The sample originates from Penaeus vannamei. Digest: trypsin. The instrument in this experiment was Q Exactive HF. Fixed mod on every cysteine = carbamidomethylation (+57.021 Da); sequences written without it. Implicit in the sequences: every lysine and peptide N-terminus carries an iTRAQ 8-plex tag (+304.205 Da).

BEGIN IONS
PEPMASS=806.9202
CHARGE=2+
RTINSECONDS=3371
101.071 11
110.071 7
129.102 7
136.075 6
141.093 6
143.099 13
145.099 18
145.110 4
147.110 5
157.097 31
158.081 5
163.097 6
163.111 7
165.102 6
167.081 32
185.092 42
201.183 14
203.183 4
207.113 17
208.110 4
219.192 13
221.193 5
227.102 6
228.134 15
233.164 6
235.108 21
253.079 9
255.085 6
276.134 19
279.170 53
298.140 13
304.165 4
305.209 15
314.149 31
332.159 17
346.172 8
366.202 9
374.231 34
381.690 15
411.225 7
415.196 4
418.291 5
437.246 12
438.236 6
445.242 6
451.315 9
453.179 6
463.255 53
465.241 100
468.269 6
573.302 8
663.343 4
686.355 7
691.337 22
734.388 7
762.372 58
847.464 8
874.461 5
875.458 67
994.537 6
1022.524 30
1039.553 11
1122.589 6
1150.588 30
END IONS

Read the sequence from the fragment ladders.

With a charge of 2+, the precursor at m/z 806.9202 amounts to 1611.826 Da as a neutral molecule.

With water plus a proton (19.018) as the starting point, the y ladder from the C-terminus reads:
y2 279.170: +260.152 = a gap that could be F + L/I
y3 366.202: +87.032 = S
y4 463.255: +97.053 = P
Mass difference, last y ion to MH+: 1149.58 = a gap, not read here

For the b series, read from the N-terminus and start from a proton (1.007):
b1 465.241: +464.234 = C(+57.02) with the terminal +304.21
b3 691.337: +226.096 = a gap that could be E + P
b4 762.372: +71.035 = A
b5 875.458: +113.086 = L/I
b6 1022.524: +147.066 = F
b7 1150.588: +128.064 = Q

Combined: C[226.096]ALFQPS[260.152]. These steps give only the mass of each gap. L = Leu or Ile.

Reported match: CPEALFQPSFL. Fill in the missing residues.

The gap of 226.096 is PE, calculated 226.095.
The gap of 260.152 is FL, calculated 260.152.
Its calculated mass is 1611.827 Da, and the precursor gives 1611.826.

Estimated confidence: 99%
Interpreted peaks: Q immonium 101.071; int. PS-28 157.097; int. PS-18 167.081; int. PS 185.092; int. SF-28 207.113; int. PE 227.102; int. SF 235.108; int. FQ 276.134; y2 279.170; int. PEA 298.140; int. PSF-18 314.149; int. PSF 332.159; y3 366.202; int. PEAL 411.225; a1 437.246; y4-18 445.242; y4 463.255; b1 465.241; y5-18 573.302; a3 663.343; b3 691.337; b4 762.372; a5 847.464; b5 875.458; a6 994.537; b6 1022.524; a7 1122.589; b7 1150.588